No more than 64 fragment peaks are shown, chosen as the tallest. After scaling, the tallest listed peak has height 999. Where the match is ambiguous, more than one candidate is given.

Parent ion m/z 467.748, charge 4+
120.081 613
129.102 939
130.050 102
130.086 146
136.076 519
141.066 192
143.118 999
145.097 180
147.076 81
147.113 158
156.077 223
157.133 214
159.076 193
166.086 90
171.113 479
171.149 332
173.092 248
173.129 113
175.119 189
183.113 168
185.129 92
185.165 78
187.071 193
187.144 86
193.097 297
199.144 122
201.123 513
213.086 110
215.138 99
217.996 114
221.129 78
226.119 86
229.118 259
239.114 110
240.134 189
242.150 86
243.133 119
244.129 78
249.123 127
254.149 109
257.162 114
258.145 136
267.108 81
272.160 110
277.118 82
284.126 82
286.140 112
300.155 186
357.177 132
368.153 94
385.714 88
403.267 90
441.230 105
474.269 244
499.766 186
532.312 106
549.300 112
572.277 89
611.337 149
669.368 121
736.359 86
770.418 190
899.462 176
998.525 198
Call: AVADLETAVVETHEKQK [secure, 99%]
Backbone bonds with an ion: 11 of 16
Termini: one end was not made by the enzyme
Stretches of unproven order: A1-V2, L5-A8, K15-Q16
Identified fragments: {"129.102": "y1-H2O", "130.086": "y1-NH3", "143.118": "a2", "147.113": "y1", "171.113": "b2", "242.150": "b3", "254.149": "internal TAV-H2O", "257.162": "y2-H2O", "258.145": "y2-NH3", "272.160": "internal TAV", "286.140": "internal VAD", "300.155": "internal ADL", "357.177": "b4", "385.714": "y6(2+)", "403.267": "y3", "441.230": "y7-H2O(2+)", "499.766": "y8(2+)", "532.312": "y4", "549.300": "y9(2+)", "669.368": "y5", "770.418": "y6", "899.462": "y7", "998.525": "y8"}

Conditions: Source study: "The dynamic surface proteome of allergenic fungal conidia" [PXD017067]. The sample: organism: Alternaria alternata; material: resting conidia. The proteins underwent trypsin digestion. Instrument: Q Exactive.